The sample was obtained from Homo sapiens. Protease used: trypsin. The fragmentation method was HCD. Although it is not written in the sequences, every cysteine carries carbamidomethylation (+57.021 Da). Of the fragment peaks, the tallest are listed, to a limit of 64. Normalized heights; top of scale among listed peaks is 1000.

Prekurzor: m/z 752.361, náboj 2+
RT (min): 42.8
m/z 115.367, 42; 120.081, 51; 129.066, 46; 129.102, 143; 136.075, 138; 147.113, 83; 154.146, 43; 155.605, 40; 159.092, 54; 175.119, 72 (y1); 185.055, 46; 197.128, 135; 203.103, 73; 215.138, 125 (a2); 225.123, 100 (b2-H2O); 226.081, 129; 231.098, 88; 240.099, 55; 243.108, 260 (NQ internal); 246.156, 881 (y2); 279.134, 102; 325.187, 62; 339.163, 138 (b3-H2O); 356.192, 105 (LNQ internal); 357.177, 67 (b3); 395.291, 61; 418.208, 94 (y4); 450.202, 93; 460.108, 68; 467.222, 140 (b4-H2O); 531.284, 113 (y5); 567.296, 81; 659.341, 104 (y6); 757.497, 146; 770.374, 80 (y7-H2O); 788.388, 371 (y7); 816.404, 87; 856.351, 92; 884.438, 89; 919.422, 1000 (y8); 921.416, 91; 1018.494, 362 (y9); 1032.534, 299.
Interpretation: ELNQVMEQLGDAR isolated at M+1
Reliability: 0.90
Chemical formula: C61H103N19O23S; Calculated mass: 1501.7195 Da; Share of listed intensity explained: 62%; Bonds covered: 9 of 12; Observed mass: 1502.707 Da (M+1 peak); Stretches of unproven order: E1-N3, G10-D11